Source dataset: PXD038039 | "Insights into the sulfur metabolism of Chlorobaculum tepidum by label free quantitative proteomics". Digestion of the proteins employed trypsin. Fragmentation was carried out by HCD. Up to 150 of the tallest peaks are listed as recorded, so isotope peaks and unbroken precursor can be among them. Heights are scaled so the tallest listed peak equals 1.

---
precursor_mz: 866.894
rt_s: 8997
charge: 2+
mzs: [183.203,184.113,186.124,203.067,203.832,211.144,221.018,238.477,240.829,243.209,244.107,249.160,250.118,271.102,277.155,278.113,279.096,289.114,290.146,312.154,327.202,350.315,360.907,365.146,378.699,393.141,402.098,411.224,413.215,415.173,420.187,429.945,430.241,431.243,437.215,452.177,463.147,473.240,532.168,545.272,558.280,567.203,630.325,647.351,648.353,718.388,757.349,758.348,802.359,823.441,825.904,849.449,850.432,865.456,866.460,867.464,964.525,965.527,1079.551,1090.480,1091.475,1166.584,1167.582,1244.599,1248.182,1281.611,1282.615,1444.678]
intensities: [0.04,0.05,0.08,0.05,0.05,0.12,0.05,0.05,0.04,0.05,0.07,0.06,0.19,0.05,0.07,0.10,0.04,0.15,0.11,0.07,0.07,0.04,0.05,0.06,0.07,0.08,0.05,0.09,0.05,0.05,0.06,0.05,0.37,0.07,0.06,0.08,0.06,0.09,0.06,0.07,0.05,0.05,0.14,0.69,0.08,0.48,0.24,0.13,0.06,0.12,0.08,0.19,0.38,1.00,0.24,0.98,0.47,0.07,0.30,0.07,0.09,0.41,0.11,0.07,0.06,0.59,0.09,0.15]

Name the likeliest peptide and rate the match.
SSNYDSDVFAPLFDR
P(correct): 0.99
Next best: -

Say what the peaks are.
647.351: y5; 1281.611: y11; 718.388: y6; 964.525: y8; 1166.584: y10; 1079.551: y9; 250.118: NY-CO internal; 1444.678: y12; 289.114: b3; 630.325: y5-NH3; 211.144: PL internal; 290.146: y2; 1167.582: y10 isotope; 278.113: NY internal; 1282.615: y11 isotope; 473.240: PLFD internal; 393.141: NYD internal; 452.177: b4; 648.353: y5 isotope; 965.527: y8 isotope; 437.215: y3; 420.187: y3-NH3; 365.146: SNY internal; 271.102: b3-H2O; 567.203: b5; 203.067: DS internal; 279.096: YD internal

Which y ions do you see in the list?
y2, y3, y5, y6, y8, y9, y10, y11 and y12.

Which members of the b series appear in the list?
b3, b4 and b5.